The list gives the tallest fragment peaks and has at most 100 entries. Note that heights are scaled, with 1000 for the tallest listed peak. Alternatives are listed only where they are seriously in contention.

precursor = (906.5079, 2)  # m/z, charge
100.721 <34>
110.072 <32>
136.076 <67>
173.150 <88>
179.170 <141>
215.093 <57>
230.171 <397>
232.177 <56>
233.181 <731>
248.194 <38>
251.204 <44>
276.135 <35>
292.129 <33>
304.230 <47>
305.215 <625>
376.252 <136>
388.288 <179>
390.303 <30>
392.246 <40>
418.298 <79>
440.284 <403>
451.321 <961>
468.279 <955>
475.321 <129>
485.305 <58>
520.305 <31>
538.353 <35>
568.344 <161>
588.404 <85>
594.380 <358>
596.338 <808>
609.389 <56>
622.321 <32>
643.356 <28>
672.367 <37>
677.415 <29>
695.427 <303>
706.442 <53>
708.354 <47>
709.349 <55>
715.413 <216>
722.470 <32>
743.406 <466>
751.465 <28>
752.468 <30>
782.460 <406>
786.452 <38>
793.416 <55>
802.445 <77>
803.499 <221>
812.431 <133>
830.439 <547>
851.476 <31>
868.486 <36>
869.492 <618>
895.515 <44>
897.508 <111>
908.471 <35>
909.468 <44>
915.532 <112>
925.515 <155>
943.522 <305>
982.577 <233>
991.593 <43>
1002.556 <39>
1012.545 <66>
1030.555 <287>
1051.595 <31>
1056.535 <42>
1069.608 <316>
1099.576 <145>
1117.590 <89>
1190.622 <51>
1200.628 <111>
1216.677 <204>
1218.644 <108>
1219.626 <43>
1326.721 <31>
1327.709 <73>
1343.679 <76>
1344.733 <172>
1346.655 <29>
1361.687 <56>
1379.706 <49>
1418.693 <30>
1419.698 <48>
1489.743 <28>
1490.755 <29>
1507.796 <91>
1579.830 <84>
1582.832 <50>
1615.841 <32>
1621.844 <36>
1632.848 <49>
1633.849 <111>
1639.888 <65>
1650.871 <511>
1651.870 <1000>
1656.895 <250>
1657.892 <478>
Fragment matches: 451.32 y(1) +K(tmtpro) | 594.38 y(2) +E(me) | 695.43 y(3) +T | 782.46 y(4) +S | 869.49 y(5) +S | 982.58 y(6) +L | 1069.61 y(7) +S | 1216.68 y(8) +F | 1344.73 y(9) +Q | 468.28 b(1) +(tmtpro)-Y | 596.34 b(2) +Q | 743.41 b(3) +F | 830.44 b(4) +S | 943.52 b(5) +L | 1030.56 b(6) +S | 1117.59 b(7) +S | 1218.64 b(8) +T | 1361.69 b(9) +E(me) | 677.42 y(3)-H2O | 851.48 y(5)-H2O | 1051.60 y(7)-H2O | 1326.72 y(9)-H2O | 1327.71 y(9)-NH3 | 812.43 b(4)-H2O | 925.52 b(5)-H2O | 1012.55 b(6)-H2O | 1099.58 b(7)-H2O | 1200.63 b(8)-H2O | 1343.68 b(9)-H2O | 440.28 a(1) | 568.34 a(2) | 715.41 a(3) | 802.45 a(4) | 915.53 a(5) | 1002.56 a(6) | 897.51 p-H2O 2+ | 276.14 internal QF | 136.08 Y immonium | 305.22 cleaved tag
First choice: (tmtpro)-YQFSLSSTE(me)K(tmtpro)
Probability correct: 0.90
PTMs: a TMTpro tag on the N-terminus, methylation on E9 and a TMTpro tag on K10
Error: +2.8 ppm
Matched intensity: 60%
Taxon: Homo sapiens
Residues whose order the peaks leave open: none

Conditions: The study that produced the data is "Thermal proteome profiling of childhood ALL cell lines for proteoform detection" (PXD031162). The sample material stems from Homo sapiens. Cleavage enzyme: trypsin. Mass spectrometer Q Exactive HF, fragmentation HCD.